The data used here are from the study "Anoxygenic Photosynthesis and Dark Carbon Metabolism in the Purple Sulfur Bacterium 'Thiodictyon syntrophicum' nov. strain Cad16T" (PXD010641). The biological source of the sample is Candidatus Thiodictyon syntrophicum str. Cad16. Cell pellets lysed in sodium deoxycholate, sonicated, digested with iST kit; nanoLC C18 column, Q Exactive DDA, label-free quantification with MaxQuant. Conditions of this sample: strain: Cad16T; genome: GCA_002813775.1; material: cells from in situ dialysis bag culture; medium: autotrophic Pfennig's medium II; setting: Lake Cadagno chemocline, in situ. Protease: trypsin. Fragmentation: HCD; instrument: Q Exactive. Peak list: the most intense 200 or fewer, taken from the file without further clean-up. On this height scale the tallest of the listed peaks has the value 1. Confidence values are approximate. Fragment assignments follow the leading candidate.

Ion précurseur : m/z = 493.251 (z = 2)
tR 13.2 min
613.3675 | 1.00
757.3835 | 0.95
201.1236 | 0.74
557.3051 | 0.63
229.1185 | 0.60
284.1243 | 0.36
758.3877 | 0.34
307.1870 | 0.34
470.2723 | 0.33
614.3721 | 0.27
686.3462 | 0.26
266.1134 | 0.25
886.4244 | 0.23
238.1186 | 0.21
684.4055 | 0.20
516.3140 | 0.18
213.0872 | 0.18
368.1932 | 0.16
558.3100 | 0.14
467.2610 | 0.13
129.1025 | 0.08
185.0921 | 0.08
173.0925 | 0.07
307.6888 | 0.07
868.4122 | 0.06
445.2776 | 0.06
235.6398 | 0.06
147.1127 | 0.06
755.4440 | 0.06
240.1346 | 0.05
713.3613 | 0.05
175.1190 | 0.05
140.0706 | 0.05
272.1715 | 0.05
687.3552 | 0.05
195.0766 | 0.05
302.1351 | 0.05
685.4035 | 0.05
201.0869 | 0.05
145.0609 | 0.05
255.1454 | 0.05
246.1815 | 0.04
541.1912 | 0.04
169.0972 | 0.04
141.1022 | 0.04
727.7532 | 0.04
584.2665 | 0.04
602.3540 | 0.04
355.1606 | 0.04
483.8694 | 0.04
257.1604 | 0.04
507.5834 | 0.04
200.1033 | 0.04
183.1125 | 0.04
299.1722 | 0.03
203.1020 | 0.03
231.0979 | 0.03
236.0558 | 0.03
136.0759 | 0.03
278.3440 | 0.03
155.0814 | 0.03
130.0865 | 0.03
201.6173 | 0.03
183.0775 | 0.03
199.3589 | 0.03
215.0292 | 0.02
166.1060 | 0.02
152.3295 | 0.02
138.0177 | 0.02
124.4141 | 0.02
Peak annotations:
173.0925  internal EA-CO
175.1190  y1
183.0775  internal EA-H2O
185.0921  internal SP
201.0869  internal EA
201.1236  a2
229.1185  b2
235.6398  y4^2
255.1454  y2-NH3
272.1715  y2
470.2723  y4
557.3051  y5
558.3100  y5 isotope
686.3462  y6
687.3552  y6 isotope
757.3835  y7
758.3877  y7 isotope
868.4122  y8-H2O
886.4244  y8
Assignment: VEAESPTPR [0.99]
Modified residues: none
Intensity explained: 49%
Protein: Alpha-2-macroglobulin (THSYN_11970, A0A2K8U7S7)
Protein positions: 307-315
Species: Candidatus Thiodictyon
Precursor neutral mass: 984.487 Da
Residues the ladder does not order: P6-T7